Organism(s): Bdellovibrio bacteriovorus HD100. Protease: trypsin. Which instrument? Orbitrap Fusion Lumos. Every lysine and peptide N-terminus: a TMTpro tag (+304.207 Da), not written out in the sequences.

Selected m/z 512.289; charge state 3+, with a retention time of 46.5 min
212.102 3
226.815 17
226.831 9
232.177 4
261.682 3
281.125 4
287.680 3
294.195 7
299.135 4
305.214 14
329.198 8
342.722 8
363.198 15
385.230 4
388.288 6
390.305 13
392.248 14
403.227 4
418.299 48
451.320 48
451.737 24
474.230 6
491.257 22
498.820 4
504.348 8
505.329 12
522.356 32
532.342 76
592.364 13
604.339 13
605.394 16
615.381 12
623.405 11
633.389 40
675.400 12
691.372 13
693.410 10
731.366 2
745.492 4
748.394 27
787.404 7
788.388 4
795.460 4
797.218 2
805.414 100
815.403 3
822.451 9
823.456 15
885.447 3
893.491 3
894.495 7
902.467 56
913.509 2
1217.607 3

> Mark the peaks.
363.198 is y3; 491.257 is y4; 604.339 is y5; 691.372 is y6; 748.394 is y7; 805.414 is y8; 902.467 is y9; 451.737 is y9++; 418.299 is b1; 532.342 is b2; 633.389 is b3; 474.230 is y4-NH3; 731.366 is y7-NH3; 787.404 is y8-H2O; 788.388 is y8-NH3; 885.447 is y9-NH3; 615.381 is b3-H2O; 913.509 is b7-H2O; 390.305 is a1; 504.348 is a2; 605.394 is a3; 212.102 is internal PGG; 299.135 is internal PGGS; 305.214 is tag ion

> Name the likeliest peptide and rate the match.
INTPGGSLQSTR
Reliability: firm, 99%

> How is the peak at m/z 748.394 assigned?
m/z: 748.394 | Ion: y7 | Description: the last 7 residues (GSLQSTR), charge 1+

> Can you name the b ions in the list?
b1, b2 and b3.